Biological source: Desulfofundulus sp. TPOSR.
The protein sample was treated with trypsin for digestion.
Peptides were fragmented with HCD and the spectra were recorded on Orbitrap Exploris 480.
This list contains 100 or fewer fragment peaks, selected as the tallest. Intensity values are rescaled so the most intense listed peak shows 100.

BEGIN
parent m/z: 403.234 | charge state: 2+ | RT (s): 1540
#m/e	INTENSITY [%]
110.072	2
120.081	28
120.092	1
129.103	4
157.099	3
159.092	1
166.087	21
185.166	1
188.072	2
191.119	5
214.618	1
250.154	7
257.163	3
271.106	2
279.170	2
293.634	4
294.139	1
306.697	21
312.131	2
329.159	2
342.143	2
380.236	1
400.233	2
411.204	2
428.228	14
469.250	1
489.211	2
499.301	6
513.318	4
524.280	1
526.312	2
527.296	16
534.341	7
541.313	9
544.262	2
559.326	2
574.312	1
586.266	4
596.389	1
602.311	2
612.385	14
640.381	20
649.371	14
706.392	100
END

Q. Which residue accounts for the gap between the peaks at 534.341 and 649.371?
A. The gap is 115.030, which matches aspartate (D), residue mass 115.027.

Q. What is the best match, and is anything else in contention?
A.
1) VGDRVLF [0.99]

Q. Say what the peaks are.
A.
  706.392 y6
  120.081 Imm-F
  166.087 y1
  640.381 b6
  527.296 b5
  428.228 b4
  649.371 y5
  612.385 a6
  534.341 y4
  499.301 a5
  129.103 a2
  157.099 b2
  329.159 internal GDR
  400.233 a4
  279.170 y2
  411.204 b4-17
  214.618 b4^2+

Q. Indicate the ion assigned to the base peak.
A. m/z 706.392 is y6: the last 6 residues (GDRVLF), charge 1+.

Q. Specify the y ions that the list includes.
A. y1, y2, y4, y5 and y6.